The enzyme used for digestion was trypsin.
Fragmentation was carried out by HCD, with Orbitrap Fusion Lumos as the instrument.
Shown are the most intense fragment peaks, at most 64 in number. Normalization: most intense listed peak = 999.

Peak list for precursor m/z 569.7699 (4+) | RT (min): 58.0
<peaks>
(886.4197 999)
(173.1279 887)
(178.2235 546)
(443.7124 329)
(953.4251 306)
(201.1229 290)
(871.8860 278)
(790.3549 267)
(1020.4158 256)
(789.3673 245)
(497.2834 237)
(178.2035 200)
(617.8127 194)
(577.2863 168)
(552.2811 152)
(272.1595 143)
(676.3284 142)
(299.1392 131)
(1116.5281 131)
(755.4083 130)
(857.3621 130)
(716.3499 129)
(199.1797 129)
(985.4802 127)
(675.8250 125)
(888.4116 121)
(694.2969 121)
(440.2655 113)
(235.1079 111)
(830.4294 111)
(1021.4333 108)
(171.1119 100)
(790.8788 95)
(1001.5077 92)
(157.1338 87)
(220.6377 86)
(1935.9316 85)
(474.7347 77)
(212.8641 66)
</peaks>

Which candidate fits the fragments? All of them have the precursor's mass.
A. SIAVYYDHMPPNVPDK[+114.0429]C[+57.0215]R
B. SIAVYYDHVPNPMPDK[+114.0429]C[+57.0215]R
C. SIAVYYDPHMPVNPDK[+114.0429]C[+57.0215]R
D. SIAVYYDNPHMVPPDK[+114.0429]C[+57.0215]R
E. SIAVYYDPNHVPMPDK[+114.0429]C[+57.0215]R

D, SIAVYYDNPHMVPPDK[+114.0429]C[+57.0215]R.

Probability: 99%
Marked peaks:
577.2863,y3+
789.3673,y5+
886.4197,y6+
443.7124,y6++
985.4802,y7+
1116.5281,y8+
675.8250,y10++
790.3549,y12++
871.8860,y13++
953.4251,y14++
201.1229,b2+
272.1595,b3+
173.1279,a2+
171.1119,internal AV
676.3284,y10++ 13C